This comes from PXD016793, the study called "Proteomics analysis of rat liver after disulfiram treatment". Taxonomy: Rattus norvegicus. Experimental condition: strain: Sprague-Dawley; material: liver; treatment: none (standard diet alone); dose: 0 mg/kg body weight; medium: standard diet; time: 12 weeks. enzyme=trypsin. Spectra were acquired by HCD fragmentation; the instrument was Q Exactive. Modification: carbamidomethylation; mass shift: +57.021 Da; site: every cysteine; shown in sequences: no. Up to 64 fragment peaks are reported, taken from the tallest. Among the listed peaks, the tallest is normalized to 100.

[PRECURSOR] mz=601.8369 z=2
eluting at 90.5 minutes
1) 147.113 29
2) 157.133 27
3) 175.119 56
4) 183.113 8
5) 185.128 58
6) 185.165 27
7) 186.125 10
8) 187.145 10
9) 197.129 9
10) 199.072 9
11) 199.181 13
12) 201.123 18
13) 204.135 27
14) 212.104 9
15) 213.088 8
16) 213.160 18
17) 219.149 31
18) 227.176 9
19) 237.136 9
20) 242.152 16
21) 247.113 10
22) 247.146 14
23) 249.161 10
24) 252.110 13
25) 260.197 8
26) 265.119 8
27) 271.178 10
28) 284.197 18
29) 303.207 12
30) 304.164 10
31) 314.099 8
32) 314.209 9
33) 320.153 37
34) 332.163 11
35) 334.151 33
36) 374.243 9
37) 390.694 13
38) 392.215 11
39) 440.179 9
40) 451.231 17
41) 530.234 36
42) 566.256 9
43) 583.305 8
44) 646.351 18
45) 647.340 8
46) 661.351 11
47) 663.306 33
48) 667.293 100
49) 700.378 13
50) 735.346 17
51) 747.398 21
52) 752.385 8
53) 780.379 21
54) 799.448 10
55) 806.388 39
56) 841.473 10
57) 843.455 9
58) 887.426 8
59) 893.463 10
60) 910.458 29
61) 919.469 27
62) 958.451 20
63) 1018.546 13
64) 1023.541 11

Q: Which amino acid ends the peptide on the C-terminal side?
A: The residue is lysine (K).

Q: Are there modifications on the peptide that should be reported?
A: The answer is no.

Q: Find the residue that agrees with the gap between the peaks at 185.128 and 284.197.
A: Subtraction gives 99.069, which matches the residue mass of valine (V) (99.068).

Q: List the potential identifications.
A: IAVIADLDTGSK 98%

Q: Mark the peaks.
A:
* 147.113 = y_1
* 157.133 = a_2
* 185.128 = b_2
* 284.197 = b_3
* 392.215 = y_4
* 451.231 = y_9-18^2
* 735.346 = y_7
* 806.388 = y_8
* 919.469 = y_9
* 1018.546 = y_10

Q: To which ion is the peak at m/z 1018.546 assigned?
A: The m/z 1018.546 peak is y_10, meaning the last 10 residues (VIADLDTGSK), charge 1+.